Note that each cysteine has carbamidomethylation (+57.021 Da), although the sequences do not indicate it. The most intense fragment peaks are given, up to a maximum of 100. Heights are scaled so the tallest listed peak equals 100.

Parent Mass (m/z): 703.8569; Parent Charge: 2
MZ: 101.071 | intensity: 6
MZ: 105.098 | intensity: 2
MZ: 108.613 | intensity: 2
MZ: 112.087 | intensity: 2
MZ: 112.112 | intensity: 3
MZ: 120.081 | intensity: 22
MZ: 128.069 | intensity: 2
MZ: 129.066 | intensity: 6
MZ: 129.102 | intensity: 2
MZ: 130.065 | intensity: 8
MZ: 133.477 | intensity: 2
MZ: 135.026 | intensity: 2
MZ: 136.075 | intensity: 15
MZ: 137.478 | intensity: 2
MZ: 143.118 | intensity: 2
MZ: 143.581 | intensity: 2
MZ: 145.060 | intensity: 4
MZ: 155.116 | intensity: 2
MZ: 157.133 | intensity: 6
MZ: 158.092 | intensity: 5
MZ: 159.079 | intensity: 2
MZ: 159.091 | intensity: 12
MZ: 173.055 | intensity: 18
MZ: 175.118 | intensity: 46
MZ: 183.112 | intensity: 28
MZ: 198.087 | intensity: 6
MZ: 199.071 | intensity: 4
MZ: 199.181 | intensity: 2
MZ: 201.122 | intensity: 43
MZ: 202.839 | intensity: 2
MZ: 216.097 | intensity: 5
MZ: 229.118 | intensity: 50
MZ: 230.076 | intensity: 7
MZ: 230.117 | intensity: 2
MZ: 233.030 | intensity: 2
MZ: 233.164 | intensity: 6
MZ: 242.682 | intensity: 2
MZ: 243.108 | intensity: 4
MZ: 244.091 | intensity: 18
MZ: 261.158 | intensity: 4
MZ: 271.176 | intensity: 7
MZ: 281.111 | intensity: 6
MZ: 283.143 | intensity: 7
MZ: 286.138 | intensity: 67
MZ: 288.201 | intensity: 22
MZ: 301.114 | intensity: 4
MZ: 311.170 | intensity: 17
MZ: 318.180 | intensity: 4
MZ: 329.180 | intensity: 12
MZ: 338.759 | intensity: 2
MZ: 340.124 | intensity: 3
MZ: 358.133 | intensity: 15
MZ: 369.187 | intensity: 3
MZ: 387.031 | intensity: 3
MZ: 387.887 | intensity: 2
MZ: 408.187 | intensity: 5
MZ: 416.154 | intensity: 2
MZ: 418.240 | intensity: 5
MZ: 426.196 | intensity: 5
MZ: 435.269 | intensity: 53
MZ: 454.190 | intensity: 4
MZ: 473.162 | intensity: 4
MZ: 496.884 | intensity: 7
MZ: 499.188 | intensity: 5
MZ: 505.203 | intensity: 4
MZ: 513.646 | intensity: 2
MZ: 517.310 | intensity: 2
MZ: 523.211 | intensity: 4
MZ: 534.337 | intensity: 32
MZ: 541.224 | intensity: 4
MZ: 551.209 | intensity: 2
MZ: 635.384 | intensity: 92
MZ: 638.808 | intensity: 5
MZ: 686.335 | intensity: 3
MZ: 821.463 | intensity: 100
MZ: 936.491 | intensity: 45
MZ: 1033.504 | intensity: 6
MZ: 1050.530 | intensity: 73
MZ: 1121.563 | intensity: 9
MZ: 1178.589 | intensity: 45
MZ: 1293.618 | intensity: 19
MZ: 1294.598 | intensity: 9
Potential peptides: unidentified
Observed mass: 1405.699 Da

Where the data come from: Digestion enzyme: trypsin. The data come from Q Exactive. Where isotope peaks gave a fragment's charge, it was converted to its singly charged m/z.